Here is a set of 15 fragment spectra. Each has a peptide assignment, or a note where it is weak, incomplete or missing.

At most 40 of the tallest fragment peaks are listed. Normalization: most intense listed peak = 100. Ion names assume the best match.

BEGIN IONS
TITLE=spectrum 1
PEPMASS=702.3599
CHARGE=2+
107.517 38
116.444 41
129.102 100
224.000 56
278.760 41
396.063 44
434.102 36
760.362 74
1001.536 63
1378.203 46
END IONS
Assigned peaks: 760.362 is y6, 1001.536 is y8 +KL
Suggested sequence: SSEVKLDQDLNR
Confidence in the match: weak, 60%
Precursor neutral mass: 1402.705 Da

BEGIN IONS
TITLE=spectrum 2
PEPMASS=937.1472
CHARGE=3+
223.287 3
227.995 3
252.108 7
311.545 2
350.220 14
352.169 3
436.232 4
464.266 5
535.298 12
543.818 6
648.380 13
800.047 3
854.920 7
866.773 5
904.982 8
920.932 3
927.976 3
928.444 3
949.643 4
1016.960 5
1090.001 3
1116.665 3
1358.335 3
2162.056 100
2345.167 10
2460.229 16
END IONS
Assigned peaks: 543.818 is y9(2+), 2162.056 is y18, 2460.229 is y21 +NAL, 350.220 is b3 +LVH, 464.266 is b4 +N, 535.298 is b5 +A, 648.380 is b6 +L, 352.169 is y3-NH3, 252.108 is HN internal, 436.232 is HNAL internal
Suggested sequence: LVHNALPELDYDDIDLSTRFLGHR
Confidence in the match: weak, 60%
Precursor neutral mass: 2808.420 Da

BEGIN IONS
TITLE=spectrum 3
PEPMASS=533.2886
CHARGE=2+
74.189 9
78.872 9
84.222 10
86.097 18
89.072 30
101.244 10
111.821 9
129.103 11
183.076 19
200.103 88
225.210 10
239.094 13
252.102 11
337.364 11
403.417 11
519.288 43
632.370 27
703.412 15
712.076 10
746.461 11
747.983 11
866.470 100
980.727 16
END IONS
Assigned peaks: 519.288 is y5, 632.370 is y6 +I, 703.412 is y7 +A, 866.470 is y8 +Y, 200.103 is b2 +AQ, 183.076 is b2-NH3, 86.097 is immonium L/I
Suggested sequence: AQYAITAATR
Confidence in the match: strong, 90%
Bonds covered: 4 of 9 | Precursor neutral mass: 1064.563 Da

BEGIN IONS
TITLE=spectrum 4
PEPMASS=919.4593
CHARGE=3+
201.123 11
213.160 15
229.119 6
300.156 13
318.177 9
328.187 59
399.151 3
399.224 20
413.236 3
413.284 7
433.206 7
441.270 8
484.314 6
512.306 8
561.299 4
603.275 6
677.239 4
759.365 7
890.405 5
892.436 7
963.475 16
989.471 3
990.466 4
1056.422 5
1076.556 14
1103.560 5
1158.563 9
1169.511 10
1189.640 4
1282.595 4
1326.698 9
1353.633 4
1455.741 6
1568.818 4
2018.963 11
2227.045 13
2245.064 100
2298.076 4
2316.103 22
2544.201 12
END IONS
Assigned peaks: 318.177 is y3 +GNK, 433.206 is y4 +D, 561.299 is y5 +K, 892.436 is y8 +TTE, 963.475 is y9 +A, 1076.556 is y10 +I, 1189.640 is y11 +I, 1326.698 is y12 +H, 1455.741 is y13 +E, 1568.818 is y14 +I, 2018.963 is y18, 2245.064 is y20 +PE, 2316.103 is y21 +A, 2544.201 is y23 +DI, 213.160 is b2 +LV, 328.187 is b3 +D, 441.270 is b4 +I, 512.306 is b5 +A, 2227.045 is y20-H2O, 2298.076 is y21-H2O, 484.314 is a5, 201.123 is DI-CO internal, 229.119 is DI internal, 300.156 is DIA internal, 399.151 is PEGD internal, 399.224 is VDIA internal, 677.239 is PEGDYD internal
Suggested sequence: LVDIAPEGDYDIEHIIATTEKDGNK
Confidence in the match: very strong, 99%
Bonds covered: 15 of 24 | Precursor neutral mass: 2755.356 Da

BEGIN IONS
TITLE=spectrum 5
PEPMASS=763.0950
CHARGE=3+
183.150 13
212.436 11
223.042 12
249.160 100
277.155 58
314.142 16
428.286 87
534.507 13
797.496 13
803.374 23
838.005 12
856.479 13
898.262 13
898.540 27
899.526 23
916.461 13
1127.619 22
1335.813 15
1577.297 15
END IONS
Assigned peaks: 428.286 is y4, 797.496 is y8, 898.540 is y9 +T, 1127.619 is b10
Suggested sequence: VKPDQVIFEAYVTAANLPLAK
Confidence in the match: weak, 60%
Precursor neutral mass: 2286.263 Da

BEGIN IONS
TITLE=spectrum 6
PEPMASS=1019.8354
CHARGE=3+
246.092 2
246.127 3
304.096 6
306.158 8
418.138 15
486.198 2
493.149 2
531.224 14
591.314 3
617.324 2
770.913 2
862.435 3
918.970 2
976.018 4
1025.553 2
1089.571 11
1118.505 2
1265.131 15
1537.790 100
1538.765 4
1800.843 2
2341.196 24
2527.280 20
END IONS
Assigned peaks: 306.158 is y2 +MR, 1537.790 is y13, 862.435 is y15(2+) +AD, 918.970 is y16(2+) +L, 1089.571 is y19(2+) +EVI, 2341.196 is y20 +Y, 2527.280 is y21 +W, 304.096 is b3 +DGM, 418.138 is b4 +N, 531.224 is b5 +I, 246.092 is MN internal
Suggested sequence: DGMNIWYEVILADPAHPTISKDREMR
Confidence in the match: strong, 90%
Bonds covered: 9 of 25 | Precursor neutral mass: 3056.484 Da

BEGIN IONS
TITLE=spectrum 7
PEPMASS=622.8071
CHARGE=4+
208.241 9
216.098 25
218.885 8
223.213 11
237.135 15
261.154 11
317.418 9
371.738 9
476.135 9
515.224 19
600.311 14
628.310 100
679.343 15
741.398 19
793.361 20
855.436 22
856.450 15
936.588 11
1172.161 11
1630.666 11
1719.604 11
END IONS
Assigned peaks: 261.154 is y2 +NK, 793.361 is y6, 679.343 is y11(2+), 237.135 is b2 +VH, 515.224 is b4 +YD, 628.310 is b5 +I, 741.398 is b6 +L, 855.436 is b7 +N, 600.311 is a5, 216.098 is SQ internal
Suggested sequence: VHYDILNFESQIVHSQMWNK
Confidence in the match: strong, 90%
Bonds covered: 8 of 19 | Precursor neutral mass: 2487.199 Da

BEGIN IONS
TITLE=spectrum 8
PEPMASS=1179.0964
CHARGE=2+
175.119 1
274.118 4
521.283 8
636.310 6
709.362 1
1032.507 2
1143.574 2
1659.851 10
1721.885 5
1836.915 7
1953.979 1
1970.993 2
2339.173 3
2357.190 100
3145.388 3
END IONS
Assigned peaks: 175.119 is y1 +R, 521.283 is y5, 636.310 is y6 +D, 1032.507 is y10, 709.362 is y14(2+), 1659.851 is y16 +LE, 1970.993 is y19 +PVD, 274.118 is b2 +SW, 1721.885 is b16, 1836.915 is b17 +D, 1953.979 is y19-NH3, 2357.190 is prec
Suggested sequence: SWIPVDLEATGRPALDDAAFGR
Confidence in the match: strong, 90%
Bonds covered: 8 of 21 | Precursor neutral mass: 2356.178 Da

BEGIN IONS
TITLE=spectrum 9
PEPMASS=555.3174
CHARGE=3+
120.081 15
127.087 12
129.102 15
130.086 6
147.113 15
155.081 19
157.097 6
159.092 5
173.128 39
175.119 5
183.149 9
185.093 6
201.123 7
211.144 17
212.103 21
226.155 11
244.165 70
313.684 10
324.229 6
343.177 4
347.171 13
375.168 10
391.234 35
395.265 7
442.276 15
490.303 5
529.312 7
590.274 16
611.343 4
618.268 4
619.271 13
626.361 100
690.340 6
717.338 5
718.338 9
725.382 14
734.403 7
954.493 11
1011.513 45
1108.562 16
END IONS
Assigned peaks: 175.119 is y1 +R, 442.276 is y4 +PAV, 529.312 is y5 +S, 626.361 is y6 +P, 313.684 is y6(2+), 201.123 is b2 +SI, 173.128 is a2, 324.229 is IPL internal, 395.265 is PLIA internal, 611.343 is PLIASE internal
Suggested sequence: SIPLIASENIPSPAVR
Confidence in the match: strong, 90%
Bonds covered: 5 of 15 | Precursor neutral mass: 1662.930 Da

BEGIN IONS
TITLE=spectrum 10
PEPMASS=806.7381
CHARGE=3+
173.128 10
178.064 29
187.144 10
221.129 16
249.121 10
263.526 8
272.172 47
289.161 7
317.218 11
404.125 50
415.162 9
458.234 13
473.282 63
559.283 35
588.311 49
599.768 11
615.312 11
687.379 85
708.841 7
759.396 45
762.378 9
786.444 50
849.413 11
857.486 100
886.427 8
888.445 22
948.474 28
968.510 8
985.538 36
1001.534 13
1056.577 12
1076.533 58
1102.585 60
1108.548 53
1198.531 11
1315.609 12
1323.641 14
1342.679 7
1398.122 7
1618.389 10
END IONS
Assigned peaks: 289.161 is y2 +NR, 473.282 is y4 +AL, 588.311 is y5 +D, 687.379 is y6 +V, 786.444 is y7 +V, 857.486 is y8 +A, 985.538 is y9 +Q, 1056.577 is y10 +A, 1342.679 is y13 +GND, 615.312 is b5, 762.378 is b6 +F, 849.413 is b7 +S, 948.474 is b8 +V, 1076.533 is b9 +Q, 968.510 is y9-NH3
Suggested sequence: SERLEFSVQGNDAQAVVDALNR
Confidence in the match: very strong, 99%
Bonds covered: 13 of 21 | Precursor neutral mass: 2417.192 Da

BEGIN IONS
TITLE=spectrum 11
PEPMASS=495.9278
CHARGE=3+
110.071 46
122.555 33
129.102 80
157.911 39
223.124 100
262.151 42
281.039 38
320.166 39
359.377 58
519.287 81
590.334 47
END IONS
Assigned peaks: 262.151 is y2 +SR, 519.287 is y5 +TGV, 590.334 is y6 +A
Suggested sequence: FKSYIQEATGVSR
Confidence in the match: strong, 90%
Bonds covered: 3 of 12 | Precursor neutral mass: 1484.762 Da

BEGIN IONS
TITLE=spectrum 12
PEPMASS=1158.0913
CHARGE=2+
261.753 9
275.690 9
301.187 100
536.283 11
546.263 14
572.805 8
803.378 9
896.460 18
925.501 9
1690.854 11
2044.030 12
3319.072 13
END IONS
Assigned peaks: 301.187 is y3 +PGK, 536.283 is b5, 896.460 is b8 +FNV, 925.501 is y9-H2O, 546.263 is b10-NH3(2+)
Suggested sequence: DVIHAFNVPDYTLMLDAVPGK
Confidence in the match: weak, 60%
Precursor neutral mass: 2314.168 Da

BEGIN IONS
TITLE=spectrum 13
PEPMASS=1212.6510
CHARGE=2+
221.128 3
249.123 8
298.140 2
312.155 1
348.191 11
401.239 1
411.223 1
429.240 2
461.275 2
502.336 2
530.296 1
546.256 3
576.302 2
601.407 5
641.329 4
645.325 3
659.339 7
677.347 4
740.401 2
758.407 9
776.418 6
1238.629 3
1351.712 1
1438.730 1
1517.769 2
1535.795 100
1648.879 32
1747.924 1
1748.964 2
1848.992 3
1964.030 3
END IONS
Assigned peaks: 502.336 is y4, 601.407 is y5 +V, 1238.629 is y10, 1351.712 is y11 +L, 1438.730 is y12 +S, 1535.795 is y13 +P, 1648.879 is y14 +I, 1848.992 is y16 +TV, 1964.030 is y17 +D, 249.123 is b2 +TF, 348.191 is b3 +V, 461.275 is b4 +I, 576.302 is b5 +D, 677.347 is b6 +T, 776.418 is b7 +V, 1517.769 is y13-H2O, 659.339 is b6-H2O, 758.407 is b7-H2O, 221.128 is a2
Suggested sequence: TFVIDTVIPSLTEYEDVLITR
Confidence in the match: very strong, 99%
Bonds covered: 12 of 20 | Precursor neutral mass: 2423.287 Da

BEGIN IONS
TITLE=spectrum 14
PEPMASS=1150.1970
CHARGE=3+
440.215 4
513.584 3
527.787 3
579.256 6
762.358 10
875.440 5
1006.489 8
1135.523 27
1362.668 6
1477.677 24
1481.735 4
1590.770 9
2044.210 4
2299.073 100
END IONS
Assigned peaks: 762.358 is y6, 875.440 is y7 +I, 1006.489 is y8 +M, 1135.523 is y9 +E, 1362.668 is y11 +QV, 1477.677 is y12 +D, 1590.770 is y13 +I
Suggested sequence: YAEGWPGERVYAGC[Carbamidomethyl]VYIDQVEMIC[Carbamidomethyl]NELAR
Confidence in the match: strong, 90%
Bonds covered: 7 of 28 | Precursor neutral mass: 3447.569 Da

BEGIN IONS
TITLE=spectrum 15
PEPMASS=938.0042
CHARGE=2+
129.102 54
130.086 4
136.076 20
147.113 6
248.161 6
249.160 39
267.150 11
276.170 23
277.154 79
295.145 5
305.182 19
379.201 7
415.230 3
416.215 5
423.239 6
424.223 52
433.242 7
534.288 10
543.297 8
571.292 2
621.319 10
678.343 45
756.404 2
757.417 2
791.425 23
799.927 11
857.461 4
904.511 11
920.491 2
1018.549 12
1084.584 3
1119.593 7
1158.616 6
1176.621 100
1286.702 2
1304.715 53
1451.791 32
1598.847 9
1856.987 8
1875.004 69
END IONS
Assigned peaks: 147.113 is y1 +K, 248.161 is y2 +T, 305.182 is y3 +G, 433.242 is y4 +Q, 534.288 is y5 +T, 621.319 is y6 +S, 678.343 is y7 +G, 791.425 is y8 +L, 904.511 is y9 +L, 1018.549 is y10 +N, 1119.593 is y11 +T, 1176.621 is y12 +G, 1304.715 is y13 +K, 1451.791 is y14 +F, 1598.847 is y15 +F, 799.927 is y15(2+), 277.154 is b2 +YL, 424.223 is b3 +F, 571.292 is b4 +F, 756.404 is b6 +KG, 857.461 is b7 +T, 1084.584 is b9 +NL, 129.102 is y1-H2O, 130.086 is y1-NH3, 415.230 is y4-H2O, 416.215 is y4-NH3, 1158.616 is y12-H2O, 1286.702 is y13-H2O, 249.160 is a2, 543.297 is a4, 1875.004 is prec, 267.150 is FF-CO internal, 276.170 is FK internal, 295.145 is FF internal, 423.239 is FFK internal, 136.076 is immonium Y
Suggested sequence: YLFFKGTNLLGSTQGTK
Confidence in the match: very strong, 99%
Bonds covered: 15 of 16 | Precursor neutral mass: 1873.994 Da

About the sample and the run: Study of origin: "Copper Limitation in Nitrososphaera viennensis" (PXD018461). Organism of origin: Nitrososphaera viennensis EN76. Digested with trypsin. Measured on Q Exactive Plus. Peaks come from MaxQuant's processed lists, in which most multiply charged fragments are given as 1+.